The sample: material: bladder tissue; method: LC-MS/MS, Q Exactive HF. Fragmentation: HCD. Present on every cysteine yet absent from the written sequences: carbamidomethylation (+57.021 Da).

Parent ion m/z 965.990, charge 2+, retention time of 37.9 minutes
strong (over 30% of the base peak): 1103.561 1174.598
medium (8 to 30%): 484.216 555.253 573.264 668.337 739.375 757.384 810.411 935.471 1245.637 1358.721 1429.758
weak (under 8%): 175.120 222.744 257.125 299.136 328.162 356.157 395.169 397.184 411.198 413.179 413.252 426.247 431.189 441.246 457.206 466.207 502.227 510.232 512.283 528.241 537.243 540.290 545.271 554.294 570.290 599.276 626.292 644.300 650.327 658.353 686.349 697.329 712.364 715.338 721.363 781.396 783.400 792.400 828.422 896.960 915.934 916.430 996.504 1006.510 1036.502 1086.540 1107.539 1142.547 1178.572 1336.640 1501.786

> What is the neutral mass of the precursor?
Subtract 1.00728 from the m/z and multiply the result by 2: 1929.965 Da.

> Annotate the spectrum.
{"175.120": "y1+", "257.125": "int(AGGA)", "299.136": "b4-H2O+", "356.157": "b5-H2O+", "413.179": "b6-H2O+", "426.247": "y4+", "431.189": "b6+", "484.216": "b7-H2O+", "502.227": "b7+", "540.290": "y6+", "545.271": "a8+", "555.253": "b8-H2O+", "573.264": "b8+", "658.353": "a9+", "668.337": "b9-H2O+", "686.349": "b9+", "739.375": "b10-H2O+", "757.384": "b10+", "781.396": "y9+", "810.411": "b11-H2O+", "828.422": "b11+", "935.471": "y11+", "996.504": "b13+", "1006.510": "y12+", "1086.540": "y13-NH3+", "1103.561": "y13+", "1174.598": "y14+", "1245.637": "y15+", "1358.721": "y16+", "1429.758": "y17+"}

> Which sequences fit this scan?
SGTAGGAALAAPAPGPGSGGPGPR
P(correct): 0.99
Runners-up: none

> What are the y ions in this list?
y1, y4, y6, y9, y11, y12, y13, y14, y15, y16 and y17.

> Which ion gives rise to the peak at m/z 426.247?
The signal at m/z 426.247 is annotated y4+: the last 4 residues (PGPR), charge 1+.

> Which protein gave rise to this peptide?
Protein phosphatase 1 regulatory subunit 14B (PPP1R14B, Q96C90), residues 4 to 27.

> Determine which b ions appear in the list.
b6, b7, b8, b9, b10, b11 and b13.